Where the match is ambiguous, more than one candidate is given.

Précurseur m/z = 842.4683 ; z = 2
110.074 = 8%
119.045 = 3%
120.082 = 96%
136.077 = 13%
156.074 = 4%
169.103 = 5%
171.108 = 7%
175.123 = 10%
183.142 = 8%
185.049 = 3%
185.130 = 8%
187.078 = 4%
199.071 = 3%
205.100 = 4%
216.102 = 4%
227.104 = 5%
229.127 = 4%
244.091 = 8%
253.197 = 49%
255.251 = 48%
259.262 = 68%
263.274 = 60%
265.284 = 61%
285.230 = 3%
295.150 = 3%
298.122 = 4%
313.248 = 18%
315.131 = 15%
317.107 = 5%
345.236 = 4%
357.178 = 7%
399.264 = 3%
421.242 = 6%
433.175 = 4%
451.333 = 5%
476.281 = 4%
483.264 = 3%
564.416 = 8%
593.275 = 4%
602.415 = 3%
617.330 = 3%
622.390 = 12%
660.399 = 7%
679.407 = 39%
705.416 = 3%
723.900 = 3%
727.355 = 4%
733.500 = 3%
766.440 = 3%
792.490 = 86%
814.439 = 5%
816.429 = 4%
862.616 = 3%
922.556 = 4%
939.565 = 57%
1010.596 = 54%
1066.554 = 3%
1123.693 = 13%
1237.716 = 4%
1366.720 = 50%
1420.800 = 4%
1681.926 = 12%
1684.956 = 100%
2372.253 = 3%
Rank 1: (+304.21)-FAVGIFAINEAID
Conf.: secure, 99%
Mods: a TMTpro tag on the N-terminus | Monoisotopic mass: 1682.9204 Da | Explained intensity: 37% | Bond coverage: 7 of 12 | Measured neutral mass: 1682.922 Da | Termini: one end was not made by the enzyme | Order not fixed by the main ion series: F1-V3, E10-D13
Identified fragments:
imm F: 120.08
internal NEA: 315.13
internal INE: 357.18
b3: 622.39
b4: 679.41
y7-H2O: 727.36
b5: 792.49
b6: 939.57
b7: 1010.60
b8: 1123.69
b9: 1237.72
b11-NH3: 1420.80

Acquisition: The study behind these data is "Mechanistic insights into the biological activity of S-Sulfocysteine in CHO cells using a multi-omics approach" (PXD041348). The sample was prepared from Cricetulus griseus. Sample details: run type: fraction series; strain: CHO-K1 GS; material: cells; extract: tryptic peptides, high pH reversed-phase fraction; fraction: fraction 3. The digestion used trypsin. Mass spectrometer: timsTOF Pro.